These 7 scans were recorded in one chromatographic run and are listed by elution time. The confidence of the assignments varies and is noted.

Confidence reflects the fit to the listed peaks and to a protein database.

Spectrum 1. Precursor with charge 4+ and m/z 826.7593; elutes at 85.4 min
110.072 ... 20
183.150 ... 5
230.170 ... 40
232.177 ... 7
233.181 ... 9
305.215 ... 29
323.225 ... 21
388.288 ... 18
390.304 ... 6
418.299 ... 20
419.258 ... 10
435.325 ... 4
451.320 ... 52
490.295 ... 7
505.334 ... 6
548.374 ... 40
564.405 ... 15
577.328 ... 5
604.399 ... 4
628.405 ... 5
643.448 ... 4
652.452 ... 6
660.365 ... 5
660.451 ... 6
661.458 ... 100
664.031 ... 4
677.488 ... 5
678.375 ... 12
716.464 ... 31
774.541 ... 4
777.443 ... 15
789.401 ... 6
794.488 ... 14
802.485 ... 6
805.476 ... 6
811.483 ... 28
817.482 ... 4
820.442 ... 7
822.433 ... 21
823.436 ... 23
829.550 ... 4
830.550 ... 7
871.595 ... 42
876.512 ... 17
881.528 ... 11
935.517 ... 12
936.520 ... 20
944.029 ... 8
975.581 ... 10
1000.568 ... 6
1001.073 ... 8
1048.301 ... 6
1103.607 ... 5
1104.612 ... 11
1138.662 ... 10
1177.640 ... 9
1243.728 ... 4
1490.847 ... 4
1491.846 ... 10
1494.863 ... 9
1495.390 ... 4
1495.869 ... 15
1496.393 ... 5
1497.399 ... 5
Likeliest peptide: (tmtpro)-NASTVVVSDK(tmtpro)YNLK(tmtpro)PIPLK(tmtpro) via the M+1 peak
Estimated confidence: high, 90%
Lower-ranked matches: (tmtpro)-NASTVVVSDK(tmtpro)YN(deam)LK(tmtpro)PIPLK(tmtpro) [very low, 5%]
A deamidated peptide is hard to tell from a heavier isotope of the unmodified one.
Ions assigned under the best match: tag ion at 305.215, b1 at 419.258, y1 at 451.320, b2 at 490.295, y2 at 564.405, b3 at 577.328, y3-H2O at 643.448, y6 2+ at 652.452, b4-H2O at 660.365, y3 at 661.458, b4 at 678.375, y4 at 774.541, b5 at 777.443, b10 2+ at 805.476, b14 3+ at 811.483, y5 at 871.595, b6 at 876.512, b16 3+ at 881.528, b12-NH3 2+ at 935.517, b12 2+ at 944.029, b7 at 975.581, b13 2+ at 1000.568, b13 2+ 13C at 1001.073, b9 at 1177.640

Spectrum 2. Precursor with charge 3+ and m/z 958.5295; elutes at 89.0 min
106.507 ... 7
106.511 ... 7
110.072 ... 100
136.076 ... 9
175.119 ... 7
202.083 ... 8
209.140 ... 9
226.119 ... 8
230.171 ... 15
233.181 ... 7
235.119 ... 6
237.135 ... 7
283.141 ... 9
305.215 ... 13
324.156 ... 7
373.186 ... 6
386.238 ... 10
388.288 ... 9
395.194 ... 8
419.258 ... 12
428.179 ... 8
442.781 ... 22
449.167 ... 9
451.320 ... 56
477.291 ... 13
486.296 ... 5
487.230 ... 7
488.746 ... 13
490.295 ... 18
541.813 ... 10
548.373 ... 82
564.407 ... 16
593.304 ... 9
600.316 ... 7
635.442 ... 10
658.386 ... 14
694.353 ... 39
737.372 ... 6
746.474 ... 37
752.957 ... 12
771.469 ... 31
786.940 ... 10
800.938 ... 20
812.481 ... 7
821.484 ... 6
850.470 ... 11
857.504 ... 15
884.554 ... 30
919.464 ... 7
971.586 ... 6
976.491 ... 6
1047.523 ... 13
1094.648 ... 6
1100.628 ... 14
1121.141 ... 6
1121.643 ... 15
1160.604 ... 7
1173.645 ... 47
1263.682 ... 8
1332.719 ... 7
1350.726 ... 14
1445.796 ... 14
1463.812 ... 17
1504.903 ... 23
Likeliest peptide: (tmtpro)-NAPALISEYSLHVPSDQPTPK(tmtpro) via the M+1 peak
Estimated confidence: very high, 99%
Lower-ranked matches: none
Ions assigned: imm(H) at 110.072, imm(Y) at 136.076, internal-HV-CO at 209.140, internal-QP at 226.119, internal-HV at 237.135, tag ion at 305.215, b1 at 419.258, internal-PSDQ at 428.179, y1 at 451.320, b2 at 490.295, y2 at 548.373, b4 at 658.386, y4 at 746.474, b5 at 771.469, b12 2+ at 800.938, b13 2+ at 850.470, y5-NH3 at 857.504, b6 at 884.554, b7 at 971.586, b8 at 1100.628, y8 at 1173.645, b9 at 1263.682, b10-H2O at 1332.719, b10 at 1350.726, b11-H2O at 1445.796, b11 at 1463.812

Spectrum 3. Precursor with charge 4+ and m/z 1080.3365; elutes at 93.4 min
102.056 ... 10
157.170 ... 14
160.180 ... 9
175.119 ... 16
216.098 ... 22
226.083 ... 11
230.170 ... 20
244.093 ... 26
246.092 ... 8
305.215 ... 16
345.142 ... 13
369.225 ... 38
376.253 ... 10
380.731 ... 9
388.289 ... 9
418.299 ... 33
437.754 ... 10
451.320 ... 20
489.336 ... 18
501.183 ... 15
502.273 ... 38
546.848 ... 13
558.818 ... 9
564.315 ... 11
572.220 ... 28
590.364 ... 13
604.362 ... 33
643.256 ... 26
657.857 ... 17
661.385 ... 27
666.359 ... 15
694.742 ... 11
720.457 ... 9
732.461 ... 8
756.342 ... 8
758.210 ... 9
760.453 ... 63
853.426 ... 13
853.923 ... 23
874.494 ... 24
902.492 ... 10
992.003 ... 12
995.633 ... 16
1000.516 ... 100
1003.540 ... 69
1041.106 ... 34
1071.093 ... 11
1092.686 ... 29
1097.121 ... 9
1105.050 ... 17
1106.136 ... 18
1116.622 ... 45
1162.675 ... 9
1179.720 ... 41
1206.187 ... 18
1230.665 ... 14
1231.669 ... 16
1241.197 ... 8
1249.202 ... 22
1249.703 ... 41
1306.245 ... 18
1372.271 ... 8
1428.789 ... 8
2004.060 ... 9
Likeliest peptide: (tmtpro)-IADGVNEINTENM(ox)VSSIEPEK(tmtpro)QDSPPPK(tmtpro)PPR via the M+1 peak
Estimated confidence: high, 85%
Lower-ranked matches: (tmtpro)-IADGVNEINTEN(deam)M(ox)VSSIEPEK(tmtpro)QDSPPPK(tmtpro)PPR [very low, 5%]
A deamidated peptide is hard to tell from a heavier isotope of the unmodified one.
Ions assigned under the best match: imm(E) at 102.056, y1 at 175.119, internal-NT at 216.098, internal-NE-H2O at 226.083, internal-NE at 244.093, tag ion at 305.215, internal-NTE at 345.142, y3 at 369.225, b1 at 418.299, b2 at 489.336, y7 2+ at 546.848, y8 2+ at 590.364, b3 at 604.362, b4 at 661.385, a5 at 732.461, b5 at 760.453, b6 at 874.494, internal-PEK(tmtpro)QD at 902.492, y6 at 995.633, b7 at 1003.540, y13 2+ at 1041.106, y7 at 1092.686, y14-NH3 2+ at 1097.121, b8 at 1116.622, y8 at 1179.720, b9 at 1230.665, b9 13C at 1231.669, y17 2+ at 1249.202, y17 2+ 13C at 1249.703

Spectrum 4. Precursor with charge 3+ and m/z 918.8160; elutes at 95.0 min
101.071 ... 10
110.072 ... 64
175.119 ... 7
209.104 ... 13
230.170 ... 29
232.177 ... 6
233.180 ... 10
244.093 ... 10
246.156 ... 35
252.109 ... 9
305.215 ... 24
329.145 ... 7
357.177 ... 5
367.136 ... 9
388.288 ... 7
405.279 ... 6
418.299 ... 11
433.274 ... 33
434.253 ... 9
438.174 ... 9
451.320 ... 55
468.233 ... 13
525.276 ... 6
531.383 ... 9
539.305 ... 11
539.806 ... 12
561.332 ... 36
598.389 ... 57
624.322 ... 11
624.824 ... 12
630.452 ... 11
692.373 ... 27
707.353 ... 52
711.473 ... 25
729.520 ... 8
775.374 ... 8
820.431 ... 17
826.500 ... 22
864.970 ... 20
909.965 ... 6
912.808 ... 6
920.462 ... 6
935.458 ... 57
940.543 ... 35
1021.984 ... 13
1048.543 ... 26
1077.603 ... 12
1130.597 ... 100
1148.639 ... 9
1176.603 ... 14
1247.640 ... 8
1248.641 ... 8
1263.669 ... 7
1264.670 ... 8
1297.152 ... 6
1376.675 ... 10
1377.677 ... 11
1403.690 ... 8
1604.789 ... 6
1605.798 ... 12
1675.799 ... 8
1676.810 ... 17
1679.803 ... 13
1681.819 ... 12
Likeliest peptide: (tmtpro)-QQMQDIQAEIDAHNDIFK(tmtpro) via the M+2 peak
Estimated confidence: very high, 99%
Lower-ranked matches: none
Ions assigned: imm(Q) at 101.071, imm(H) at 110.072, internal-AH at 209.104, internal-QD at 244.093, internal-HN at 252.109, tag ion at 305.215, internal-QAE at 329.145, internal-QDI at 357.177, internal-HND at 367.136, a1 at 405.279, b1 at 433.274, internal-DAHN at 438.174, y1 at 451.320, y6 2+ at 539.305, y6 2+ 13C at 539.806, b2 at 561.332, y2 at 598.389, b3 at 692.373, y3 at 711.473, b4 at 820.431, y4 at 826.500, b5 at 935.458, y5 at 940.543, b6 at 1048.543, y6 at 1077.603, y7 at 1148.639, b7 at 1176.603, b8 at 1247.640, b8 13C at 1248.641, y8 at 1263.669, y8 13C at 1264.670, b9 at 1376.675, b9 13C at 1377.677, b11 at 1604.789, b11 13C at 1605.798

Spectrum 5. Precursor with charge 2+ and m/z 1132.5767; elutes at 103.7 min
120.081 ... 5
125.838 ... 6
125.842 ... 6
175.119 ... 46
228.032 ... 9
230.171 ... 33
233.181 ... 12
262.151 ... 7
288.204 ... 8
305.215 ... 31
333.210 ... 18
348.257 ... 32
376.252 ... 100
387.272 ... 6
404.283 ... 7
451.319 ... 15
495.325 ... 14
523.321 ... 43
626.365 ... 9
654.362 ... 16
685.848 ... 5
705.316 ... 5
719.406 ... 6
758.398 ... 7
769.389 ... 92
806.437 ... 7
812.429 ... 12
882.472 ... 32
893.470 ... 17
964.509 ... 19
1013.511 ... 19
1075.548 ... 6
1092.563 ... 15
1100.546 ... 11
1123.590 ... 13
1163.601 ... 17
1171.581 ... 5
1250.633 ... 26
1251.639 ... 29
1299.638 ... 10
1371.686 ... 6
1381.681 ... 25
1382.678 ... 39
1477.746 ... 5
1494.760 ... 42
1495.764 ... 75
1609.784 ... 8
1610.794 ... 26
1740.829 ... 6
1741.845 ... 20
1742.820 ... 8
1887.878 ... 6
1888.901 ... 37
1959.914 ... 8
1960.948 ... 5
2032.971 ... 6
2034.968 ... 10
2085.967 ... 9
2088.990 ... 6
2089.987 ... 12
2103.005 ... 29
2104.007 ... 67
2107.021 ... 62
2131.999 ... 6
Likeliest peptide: (tmtpro)-AFMDIMSAQASSGSTSVLR via the M+1 peak
Estimated confidence: very high, 99%
Lower-ranked matches: none
Ions assigned: imm(F) at 120.081, y1 at 175.119, y2 at 288.204, tag ion at 305.215, a1 at 348.257, b1 at 376.252, y3 at 387.272, a2 at 495.325, b2 at 523.321, a3 at 626.365, b3 at 654.362, y7 at 719.406, b4 at 769.389, y8 at 806.437, b5 at 882.472, y9 at 893.470, y10 at 964.509, b6 at 1013.511, y11-NH3 at 1075.548, y11 at 1092.563, b7 at 1100.546, y12 at 1163.601, b8 at 1171.581, y13 at 1250.633, y13 13C at 1251.639, b9 at 1299.638, y14 at 1381.681, y14 13C at 1382.678, y15-NH3 at 1477.746, y15 at 1494.760, y15 13C at 1495.764, y16 at 1609.784, y16 13C at 1610.794, y17 at 1740.829, y17 13C at 1741.845

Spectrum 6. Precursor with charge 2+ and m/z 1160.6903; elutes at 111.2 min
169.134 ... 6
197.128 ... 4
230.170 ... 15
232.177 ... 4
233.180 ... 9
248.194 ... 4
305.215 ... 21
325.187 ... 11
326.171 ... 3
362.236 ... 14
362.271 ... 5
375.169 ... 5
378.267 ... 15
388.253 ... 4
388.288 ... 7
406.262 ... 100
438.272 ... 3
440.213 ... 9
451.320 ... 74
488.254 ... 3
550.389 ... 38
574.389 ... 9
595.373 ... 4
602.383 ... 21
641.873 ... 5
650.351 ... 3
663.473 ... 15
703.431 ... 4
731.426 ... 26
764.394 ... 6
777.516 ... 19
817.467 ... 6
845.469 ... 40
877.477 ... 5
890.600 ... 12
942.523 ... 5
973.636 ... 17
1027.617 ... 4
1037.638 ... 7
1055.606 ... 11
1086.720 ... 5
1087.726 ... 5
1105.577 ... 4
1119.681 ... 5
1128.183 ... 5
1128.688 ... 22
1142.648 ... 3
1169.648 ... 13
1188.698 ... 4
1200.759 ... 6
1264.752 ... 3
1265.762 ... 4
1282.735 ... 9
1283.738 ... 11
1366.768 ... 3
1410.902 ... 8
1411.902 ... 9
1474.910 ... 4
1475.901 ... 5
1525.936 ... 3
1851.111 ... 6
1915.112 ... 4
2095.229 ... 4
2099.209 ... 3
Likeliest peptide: (tmtpro)-TPVENPLNIM(ox)LNIVK(tmtpro) via the M+1 peak
Estimated confidence: very high, 99%
Lower-ranked matches: none
Ions assigned: internal-PV-CO at 169.134, internal-PV at 197.128, tag ion at 305.215, internal-NPL at 325.187, internal-PVE at 326.171, internal-NIM(ox) at 375.169, a1 at 378.267, b1 at 406.262, internal-PLNI at 438.272, internal-PVEN at 440.213, y1 at 451.320, internal-LNIM(ox) at 488.254, y2 at 550.389, a3 at 574.389, b3 at 602.383, internal-PVENPL at 650.351, y3 at 663.473, a4 at 703.431, b4 at 731.426, y4 at 777.516, b5 at 845.469, y5 at 890.600, b6 at 942.523, y6-CH4SO at 973.636, a7 at 1027.617, y6 at 1037.638, b7 at 1055.606, y7-CH4SO at 1086.720, y7-CH4SO 13C at 1087.726, precursor-CH4SO 2+ at 1128.183, precursor-CH4SO 2+ 13C at 1128.688, b8 at 1169.648, y8-CH4SO at 1200.759, y8 at 1264.752, y8 13C at 1265.762, b9 at 1282.735, b9 13C at 1283.738, y10-CH4SO at 1410.902, y10-CH4SO 13C at 1411.902, y10 at 1474.910, y10 13C at 1475.901

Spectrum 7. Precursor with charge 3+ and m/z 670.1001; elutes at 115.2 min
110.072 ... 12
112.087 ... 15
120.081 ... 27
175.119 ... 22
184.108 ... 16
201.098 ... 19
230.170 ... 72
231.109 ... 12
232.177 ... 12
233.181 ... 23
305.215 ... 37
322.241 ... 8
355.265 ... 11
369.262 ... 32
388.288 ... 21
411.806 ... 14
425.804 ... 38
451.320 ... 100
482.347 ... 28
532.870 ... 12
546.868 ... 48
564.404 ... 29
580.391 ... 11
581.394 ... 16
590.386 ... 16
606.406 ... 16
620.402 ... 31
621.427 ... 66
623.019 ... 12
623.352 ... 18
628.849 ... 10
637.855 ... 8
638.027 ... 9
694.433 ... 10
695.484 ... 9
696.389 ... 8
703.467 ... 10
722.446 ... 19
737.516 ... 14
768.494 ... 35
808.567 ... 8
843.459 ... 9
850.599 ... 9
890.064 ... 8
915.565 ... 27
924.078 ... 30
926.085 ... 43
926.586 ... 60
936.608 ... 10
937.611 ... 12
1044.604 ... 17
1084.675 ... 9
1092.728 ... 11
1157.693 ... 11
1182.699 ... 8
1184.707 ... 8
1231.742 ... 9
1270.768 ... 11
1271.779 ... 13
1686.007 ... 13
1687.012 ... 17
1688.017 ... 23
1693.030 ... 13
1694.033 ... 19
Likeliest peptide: (tmtpro)-K(tmtpro)ILEVHIDK(tmtpro) via the M+1 peak
Estimated confidence: low, 55%
Lower-ranked matches: (tmtpro)-K(tmtpro)ILEVHDIK(tmtpro) via the M+1 peak [very low, 30%]; (tmtpro)-K(tmtpro)IIEVHVEK(tmtpro) via the M+1 peak [very low, 10%]
Ions assigned under the best match: imm(H) at 110.072, tag ion at 305.215, b1 2+ at 369.262, b2 2+ at 425.804, y1 at 451.320, b3 2+ at 482.347, b4 2+ at 546.868, b1 at 737.516, b2 at 850.599, y5 at 915.565, y6 at 1044.604, b4 at 1092.728, y7 at 1157.693, y8 at 1270.768, y8 13C at 1271.779

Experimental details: Cells lysed in strong lysis buffer, trypsin digestion, TMT labelling, glycopeptide enrichment with phenylboronic acid beads (glyco proteome), off-line pre-fractionation, nano-LC-MS/MS on Orbitrap (Q Exactive Plus / Exploris 480). Experimental condition: organism: Homo sapiens; influenza A virus; strain: A549; material: cells; fraction: F13. For digestion, trypsin was used. Ions fragmented via HCD.